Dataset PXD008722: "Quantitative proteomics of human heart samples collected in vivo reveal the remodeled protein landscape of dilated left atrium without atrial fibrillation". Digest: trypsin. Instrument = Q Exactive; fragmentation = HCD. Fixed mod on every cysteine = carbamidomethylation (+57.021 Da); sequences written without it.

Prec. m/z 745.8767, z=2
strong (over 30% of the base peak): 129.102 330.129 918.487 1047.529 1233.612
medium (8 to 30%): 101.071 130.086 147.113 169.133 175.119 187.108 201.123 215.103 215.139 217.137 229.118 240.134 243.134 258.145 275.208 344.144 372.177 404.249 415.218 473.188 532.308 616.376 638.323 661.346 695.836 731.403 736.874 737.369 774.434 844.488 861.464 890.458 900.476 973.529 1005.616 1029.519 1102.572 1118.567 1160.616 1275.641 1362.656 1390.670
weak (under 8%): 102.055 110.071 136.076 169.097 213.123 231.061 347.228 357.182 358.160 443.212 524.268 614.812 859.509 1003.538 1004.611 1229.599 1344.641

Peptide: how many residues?
Length: 12 residues.

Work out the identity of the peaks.
Imm-E = 102.055, y1 = 175.119, b2-H2O = 240.134, b2 = 258.145, ELD internal = 358.160, EEL internal = 372.177, y5 = 616.376, y6 = 731.403, precursor-H2O²⁺ = 736.874, precursor-NH3²⁺ = 737.369, y7 = 844.488, y8 = 973.529, y9 = 1102.572, y10 = 1233.612, y11-H2O = 1344.641, y11 = 1362.656

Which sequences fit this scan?
KEMEELDTLNIR
Conf.: secure

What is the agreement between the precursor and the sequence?
The error is -3.9 ppm, given a calculated m/z of 745.8796.

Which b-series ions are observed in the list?
b2.